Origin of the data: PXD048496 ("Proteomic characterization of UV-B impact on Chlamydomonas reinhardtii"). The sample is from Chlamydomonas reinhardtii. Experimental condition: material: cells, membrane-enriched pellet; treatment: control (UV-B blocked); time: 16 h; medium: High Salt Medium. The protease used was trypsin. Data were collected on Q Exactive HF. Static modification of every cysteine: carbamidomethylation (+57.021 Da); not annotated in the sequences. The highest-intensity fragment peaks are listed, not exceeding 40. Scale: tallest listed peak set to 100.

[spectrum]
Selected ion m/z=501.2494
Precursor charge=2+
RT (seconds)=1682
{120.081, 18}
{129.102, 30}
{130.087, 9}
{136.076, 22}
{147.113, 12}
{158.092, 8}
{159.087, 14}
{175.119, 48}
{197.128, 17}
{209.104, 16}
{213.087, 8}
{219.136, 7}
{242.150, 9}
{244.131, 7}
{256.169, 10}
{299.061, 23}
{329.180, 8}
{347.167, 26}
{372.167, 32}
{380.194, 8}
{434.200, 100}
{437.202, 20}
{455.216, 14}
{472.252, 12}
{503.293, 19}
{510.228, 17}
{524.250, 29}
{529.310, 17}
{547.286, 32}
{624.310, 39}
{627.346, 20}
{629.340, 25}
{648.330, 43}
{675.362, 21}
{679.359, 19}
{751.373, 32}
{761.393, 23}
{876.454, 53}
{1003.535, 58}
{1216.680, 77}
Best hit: [Gln->pyro-Glu]-QLETLSGDR
Estimated probability: 0.99
Runners-up: none in contention
Modifications: cyclisation to pyroglutamate on the N-terminus
Elemental formula: C41H68N12O17
Explained intensity: 31%
Cleavages seen: 5 of 8
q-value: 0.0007
Precursor neutral mass: 1000.484 Da
Residues the ladder does not order: Q1-E3, G7-D8
Assignments:
- 158.092: y1-NH3
- 175.119: y1
- 197.128: a2
- 347.167: y3
- 434.200: y4
- 437.202: b4-H2O
- 455.216: b4
- 547.286: y5
- 648.330: y6